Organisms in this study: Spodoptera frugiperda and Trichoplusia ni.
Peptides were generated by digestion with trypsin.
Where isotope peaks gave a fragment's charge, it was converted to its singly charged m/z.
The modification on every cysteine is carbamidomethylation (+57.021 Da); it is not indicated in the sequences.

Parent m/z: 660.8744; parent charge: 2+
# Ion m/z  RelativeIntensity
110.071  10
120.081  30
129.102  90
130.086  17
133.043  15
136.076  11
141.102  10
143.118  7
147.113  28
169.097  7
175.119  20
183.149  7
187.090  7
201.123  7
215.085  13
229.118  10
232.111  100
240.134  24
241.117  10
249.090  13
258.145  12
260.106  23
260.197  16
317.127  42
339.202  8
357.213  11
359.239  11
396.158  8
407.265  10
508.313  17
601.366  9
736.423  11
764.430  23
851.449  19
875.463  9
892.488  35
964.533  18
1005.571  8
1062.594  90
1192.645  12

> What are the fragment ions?
y1 147.11, y2 260.20, y3 407.27, y4 508.31, y6 736.42, y7 851.45, y8 964.53, y10 1192.65, b2 258.15, b3 357.21, y1-H2O 129.10, y1-NH3 130.09, b2-H2O 240.13, b2-NH3 241.12, b3-H2O 339.20, imm F 120.08

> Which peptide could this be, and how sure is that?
{"KEVIDLDTFLK": "99%"}

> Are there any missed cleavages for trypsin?
1; cleavage was missed after K1.

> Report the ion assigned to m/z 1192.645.
m/z 1192.645 = y10; the last 10 residues (EVIDLDTFLK), charge 1+.

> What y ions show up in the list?
y1, y2, y3, y4, y6, y7, y8 and y10.